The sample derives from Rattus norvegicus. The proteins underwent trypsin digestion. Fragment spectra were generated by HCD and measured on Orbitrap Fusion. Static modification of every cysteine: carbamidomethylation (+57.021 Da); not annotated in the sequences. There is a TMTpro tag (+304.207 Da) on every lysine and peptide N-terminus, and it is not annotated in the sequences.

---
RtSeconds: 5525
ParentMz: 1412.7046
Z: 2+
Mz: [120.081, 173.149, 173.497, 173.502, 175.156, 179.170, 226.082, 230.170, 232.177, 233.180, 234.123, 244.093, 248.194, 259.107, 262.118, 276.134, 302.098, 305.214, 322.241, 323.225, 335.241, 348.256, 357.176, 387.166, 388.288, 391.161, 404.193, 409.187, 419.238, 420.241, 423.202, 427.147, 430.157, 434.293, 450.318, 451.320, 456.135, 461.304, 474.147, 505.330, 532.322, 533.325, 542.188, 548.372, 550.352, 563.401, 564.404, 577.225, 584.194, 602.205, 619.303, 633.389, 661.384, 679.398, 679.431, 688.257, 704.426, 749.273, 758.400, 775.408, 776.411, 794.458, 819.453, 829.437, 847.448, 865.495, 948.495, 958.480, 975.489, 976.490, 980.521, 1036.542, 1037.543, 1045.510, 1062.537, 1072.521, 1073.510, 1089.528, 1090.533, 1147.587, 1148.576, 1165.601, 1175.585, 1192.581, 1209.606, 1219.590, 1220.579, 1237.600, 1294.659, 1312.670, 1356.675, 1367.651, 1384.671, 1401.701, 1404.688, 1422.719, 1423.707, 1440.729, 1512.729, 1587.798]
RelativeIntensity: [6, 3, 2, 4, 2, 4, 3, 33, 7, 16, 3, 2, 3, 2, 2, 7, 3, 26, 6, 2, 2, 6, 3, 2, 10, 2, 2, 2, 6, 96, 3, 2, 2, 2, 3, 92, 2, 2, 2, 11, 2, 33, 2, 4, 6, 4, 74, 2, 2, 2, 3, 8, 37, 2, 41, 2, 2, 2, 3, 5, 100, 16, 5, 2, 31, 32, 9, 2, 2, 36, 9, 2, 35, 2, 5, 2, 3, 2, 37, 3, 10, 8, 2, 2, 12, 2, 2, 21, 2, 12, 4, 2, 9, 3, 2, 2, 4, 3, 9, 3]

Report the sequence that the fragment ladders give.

Precursor (2+) at m/z 1412.7046: neutral mass 2823.395 Da.

y-ion ladder, read starting at the C-terminus, from H2O plus a proton (19.018):
y1 451.320: +432.302 = K(+304.21)
y2 564.404: +113.084 = L/I
y3 679.431: +115.027 = D
y4 794.458: +115.027 = D
y5 865.495: +71.037 = A
y6 980.521: +115.026 = D
y7 1037.543: +57.022 = G
y8 1165.601: +128.058 = Q
y9 1312.670: +147.069 = F
y10 1440.729: +128.059 = Q
y11 1587.798: +147.069 = F
What remains between the final y ion and the whole peptide (MH+)? 1236.60 = an unassigned stretch

b series | from N-terminus | start H+ (1.007):
b1 420.241: +419.234 = D with the terminal +304.21
b2 533.325: +113.084 = L/I
b3 661.384: +128.059 = Q
b4 776.411: +115.027 = D
b5 847.448: +71.037 = A
b6 976.490: +129.042 = E
b7 1090.533: +114.043 = N
b8 1237.600: +147.067 = F
b9 1384.671: +147.071 = F
b10 1512.729: +128.058 = Q

The peptide matched here is DLQDAENFFQFQGDADDLK; its mass is calculated as 2823.385 Da. The ladders do not distinguish L from I.

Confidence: 0.99
Fragment ions: immonium F = 120.081; internal NF-28 = 234.123; internal QD = 244.093; internal NF = 262.118; internal FQ = 276.134; internal DAD = 302.098; intact tag = 305.214; internal LQD = 357.176; internal ENF = 391.161; internal QFQ = 404.193; internal NFF = 409.187; b1 = 420.241; internal FFQ = 423.202; internal DAEN = 430.157; y1-17 = 434.293; y1 = 451.320; a2 = 505.330; b2 = 533.325; y2 = 564.404; a3 = 633.389; b3 = 661.384; y3 = 679.431; b4-18 = 758.400; b4 = 776.411; y4 = 794.458; a5 = 819.453; b5-18 = 829.437; b5 = 847.448; y5 = 865.495; a6 = 948.495; b6-18 = 958.480; b6 = 976.490; y6 = 980.521; y7 = 1037.543; a7 = 1062.537; b7-18 = 1072.521; b7-17 = 1073.510; b7 = 1090.533; y8-18 = 1147.587; y8-17 = 1148.576; y8 = 1165.601; a8 = 1209.606; b8-18 = 1219.590; b8-17 = 1220.579; b8 = 1237.600; y9-18 = 1294.659; y9 = 1312.670; a9 = 1356.675; b9-17 = 1367.651; b9 = 1384.671; y10-18 = 1422.719; y10-17 = 1423.707; y10 = 1440.729; b10 = 1512.729; y11 = 1587.798